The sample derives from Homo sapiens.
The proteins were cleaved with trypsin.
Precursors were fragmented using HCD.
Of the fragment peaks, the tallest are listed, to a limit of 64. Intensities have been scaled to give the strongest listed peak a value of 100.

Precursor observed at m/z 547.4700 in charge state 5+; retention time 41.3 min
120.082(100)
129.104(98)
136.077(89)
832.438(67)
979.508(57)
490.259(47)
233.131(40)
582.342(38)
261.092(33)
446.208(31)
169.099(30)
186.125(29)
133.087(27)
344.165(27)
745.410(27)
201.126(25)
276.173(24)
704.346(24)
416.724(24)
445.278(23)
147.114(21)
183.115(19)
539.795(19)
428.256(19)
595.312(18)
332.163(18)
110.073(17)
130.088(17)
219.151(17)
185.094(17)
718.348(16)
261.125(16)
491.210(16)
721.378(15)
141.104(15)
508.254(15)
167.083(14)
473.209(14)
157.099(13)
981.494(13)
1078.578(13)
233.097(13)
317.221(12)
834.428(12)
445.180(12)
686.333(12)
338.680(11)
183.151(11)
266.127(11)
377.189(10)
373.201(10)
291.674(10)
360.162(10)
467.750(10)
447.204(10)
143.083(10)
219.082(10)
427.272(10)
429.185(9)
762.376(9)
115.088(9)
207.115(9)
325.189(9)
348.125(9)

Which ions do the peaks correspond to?
147.11 [y1], 317.22 [y3], 445.28 [y4], 582.34 [y5], 291.67 [y5++], 745.41 [y6], 373.20 [y6++], 832.44 [y7], 416.72 [y7++], 979.51 [y8], 490.26 [y8++], 1078.58 [y9], 539.80 [y9++], 508.25 [y13+++], 276.17 [b2], 721.38 [b6], 981.49 [b8], 129.10 [y1-H2O], 130.09 [y1-NH3], 427.27 [y4-H2O], 428.26 [y4-NH3], 595.31 [y10-H2O++], 704.35 [b6-NH3], 141.10 [PA-CO internal], 157.10 [PS-CO internal], 167.08 [PS-H2O internal], 169.10 [PA internal], 185.09 [PS internal], 219.08 [SM internal], 233.10 [ME-CO internal], 233.13 [PY-CO internal], 261.09 [ME internal], 261.13 [PY internal], 266.13 [HQ internal], 332.16 [PAY internal], 348.13 [SME internal], 360.16 [MEV internal], 445.18 [EPSM internal], 446.21 [PAYN internal], 110.07 [immonium H], 120.08 [immonium F], 136.08 [immonium Y]

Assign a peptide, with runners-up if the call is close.
- FKPAYNPYTEPSMEVFSYHQGLK | 0.99

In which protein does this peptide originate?
Phenylalanine--tRNA ligase alpha subunit (FARSA, Q9Y285), residues 405 to 427.